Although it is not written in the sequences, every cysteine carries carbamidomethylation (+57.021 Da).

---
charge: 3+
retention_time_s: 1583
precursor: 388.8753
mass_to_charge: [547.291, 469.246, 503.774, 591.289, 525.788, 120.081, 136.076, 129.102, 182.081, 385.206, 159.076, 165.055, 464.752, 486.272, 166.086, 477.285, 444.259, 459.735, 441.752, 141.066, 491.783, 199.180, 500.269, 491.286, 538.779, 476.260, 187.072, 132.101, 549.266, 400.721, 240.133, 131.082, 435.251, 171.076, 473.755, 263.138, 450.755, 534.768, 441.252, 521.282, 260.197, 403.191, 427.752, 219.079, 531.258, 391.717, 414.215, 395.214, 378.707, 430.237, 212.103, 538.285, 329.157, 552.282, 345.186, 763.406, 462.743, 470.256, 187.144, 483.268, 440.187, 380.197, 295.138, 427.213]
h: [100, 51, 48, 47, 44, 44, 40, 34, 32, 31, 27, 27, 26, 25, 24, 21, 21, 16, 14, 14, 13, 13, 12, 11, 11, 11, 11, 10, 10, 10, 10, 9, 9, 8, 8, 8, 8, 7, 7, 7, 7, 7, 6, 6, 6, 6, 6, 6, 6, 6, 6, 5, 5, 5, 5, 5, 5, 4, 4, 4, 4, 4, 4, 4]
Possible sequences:
1) ASSREIRQAF, high
PTMs: none | Theoretical neutral mass: 1163.6047 Da | Bonds covered: 7 of 9 | Precursor neutral mass: 1163.604 Da | Order not shown by the fragments: S3-R4, E5-I6
Annotated peaks:
imm(F)	120.081
a(2)	131.082
b(2)-H2O	141.066
b(2)	159.076
y(1)	166.086
b(7)-H2O++	391.717
b(7)++	400.721
b(8)++	464.752
b(9)++	500.269
y(8)++	503.774
y(4)	521.282
y(9)-H2O++	538.285
y(9)-NH3++	538.779
y(9)++	547.291
y(6)	763.406

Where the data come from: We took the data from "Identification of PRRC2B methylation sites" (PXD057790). Origin (species): Homo sapiens. Conditions of this sample: strain: HEK 293T; extract: chymotrypsin digest. Digest: chymotrypsin. Instrument = Q Exactive; fragmentation = HCD.